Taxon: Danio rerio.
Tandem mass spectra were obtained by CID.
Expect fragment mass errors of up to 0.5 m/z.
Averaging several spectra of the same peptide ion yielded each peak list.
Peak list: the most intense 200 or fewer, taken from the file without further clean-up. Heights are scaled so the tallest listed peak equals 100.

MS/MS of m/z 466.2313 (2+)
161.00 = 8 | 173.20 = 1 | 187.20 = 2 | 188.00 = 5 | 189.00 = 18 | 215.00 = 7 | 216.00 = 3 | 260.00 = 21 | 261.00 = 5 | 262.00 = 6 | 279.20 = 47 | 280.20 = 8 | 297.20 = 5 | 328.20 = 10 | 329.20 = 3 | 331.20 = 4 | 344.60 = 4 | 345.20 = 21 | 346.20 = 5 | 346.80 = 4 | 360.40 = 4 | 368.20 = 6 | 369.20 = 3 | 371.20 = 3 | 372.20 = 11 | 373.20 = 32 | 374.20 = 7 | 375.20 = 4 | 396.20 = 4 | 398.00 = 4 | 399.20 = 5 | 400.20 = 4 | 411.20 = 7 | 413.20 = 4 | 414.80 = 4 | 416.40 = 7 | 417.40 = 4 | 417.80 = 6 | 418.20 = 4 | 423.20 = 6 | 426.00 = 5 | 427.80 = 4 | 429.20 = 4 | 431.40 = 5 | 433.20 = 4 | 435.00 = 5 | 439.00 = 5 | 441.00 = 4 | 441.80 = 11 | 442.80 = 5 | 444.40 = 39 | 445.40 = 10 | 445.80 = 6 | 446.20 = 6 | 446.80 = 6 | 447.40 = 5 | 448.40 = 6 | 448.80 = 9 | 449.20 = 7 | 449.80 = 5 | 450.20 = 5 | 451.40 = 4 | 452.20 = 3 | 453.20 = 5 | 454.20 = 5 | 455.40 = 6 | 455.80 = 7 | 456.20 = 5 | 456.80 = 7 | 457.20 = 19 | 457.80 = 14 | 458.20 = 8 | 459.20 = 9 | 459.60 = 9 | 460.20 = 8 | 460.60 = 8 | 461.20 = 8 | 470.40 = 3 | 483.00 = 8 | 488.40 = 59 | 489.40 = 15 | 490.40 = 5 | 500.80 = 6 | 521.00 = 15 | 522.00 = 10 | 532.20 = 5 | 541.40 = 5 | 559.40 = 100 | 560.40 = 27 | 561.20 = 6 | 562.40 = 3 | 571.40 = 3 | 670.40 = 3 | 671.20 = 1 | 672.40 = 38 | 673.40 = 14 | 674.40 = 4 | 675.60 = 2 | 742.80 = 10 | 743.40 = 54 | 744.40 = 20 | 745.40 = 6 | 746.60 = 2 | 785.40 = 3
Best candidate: GMALAPEDK (near certain)
Modifications: none
Elemental formula: C39H66N10O14S
Monoisotopic mass: 930.4481 Da
Share of listed intensity explained: 50%
Backbone bonds with an ion: 6 of 8
Explained peaks: a2 at 161.00; b2 at 189.00; b3 at 260.00; a4 at 345.20; y7²⁺ at 372.20; b4 at 373.20; b5 at 444.40; b5 isotope at 445.40; parent-H2O²⁺ at 457.20; y4 at 488.40; y4 isotope at 489.40; y5 at 559.40; y5 isotope at 560.40; b7 at 670.40; y6 at 672.40; y6 isotope at 673.40; y7 at 743.40; y7 isotope at 744.40; b8 at 785.40